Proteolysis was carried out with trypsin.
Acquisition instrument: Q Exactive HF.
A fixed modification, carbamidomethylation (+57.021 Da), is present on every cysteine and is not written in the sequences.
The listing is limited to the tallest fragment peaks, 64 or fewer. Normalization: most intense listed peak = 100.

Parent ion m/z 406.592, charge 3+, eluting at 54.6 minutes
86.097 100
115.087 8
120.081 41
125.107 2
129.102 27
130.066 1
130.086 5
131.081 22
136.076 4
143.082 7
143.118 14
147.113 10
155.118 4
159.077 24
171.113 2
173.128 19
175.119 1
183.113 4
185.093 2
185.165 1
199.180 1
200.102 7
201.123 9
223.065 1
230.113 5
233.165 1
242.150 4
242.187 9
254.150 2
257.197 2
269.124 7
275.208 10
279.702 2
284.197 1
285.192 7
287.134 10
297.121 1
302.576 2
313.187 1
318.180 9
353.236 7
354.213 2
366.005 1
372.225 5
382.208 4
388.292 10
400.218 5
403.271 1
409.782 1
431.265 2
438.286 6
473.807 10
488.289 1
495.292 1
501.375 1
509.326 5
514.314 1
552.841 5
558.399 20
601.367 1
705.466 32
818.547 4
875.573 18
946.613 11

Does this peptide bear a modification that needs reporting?
No.

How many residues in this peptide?
12 residues in total.

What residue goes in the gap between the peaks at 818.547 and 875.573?
gap=57.026; residue=glycine (G); residue mass=57.021

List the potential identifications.
LSAAGIFGILKK (confident, 99%)

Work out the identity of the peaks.
immonium L/I	86.10
int(AA-CO)	115.09
immonium F	120.08
y1-H2O+	129.10
y1-NH3+	130.09
int(SA-CO)	131.08
int(AA)	143.08
int(GI-CO)	143.12
y1+	147.11
int(SA)	159.08
int(GI)	171.11
a2+	173.13
b2-H2O+	183.11
int(AAG)	200.10
b2+	201.12
int(SAA)	230.11
int(AGI)	242.15
int(LK)	242.19
b3-H2O+	254.15
y2-H2O+	257.20
y2+	275.21
y5++	279.70
int(GIL)	284.20
int(SAAG)	287.13
int(AAGI)	313.19
int(GIF)	318.18
y6++	353.24
a5+	372.23
b5-H2O+	382.21
y3+	388.29
b5+	400.22
y7++	409.78
int(IFGI)	431.27
y8++	438.29
y9++	473.81
b6-H2O+	495.29
y4+	501.38
y10++	509.33
y11++	552.84
y5+	558.40
y6+	705.47
y7+	818.55
y8+	875.57
y9+	946.61

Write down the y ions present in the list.
y1, y2, y3, y4, y5, y6, y7, y8, y9, y10 and y11.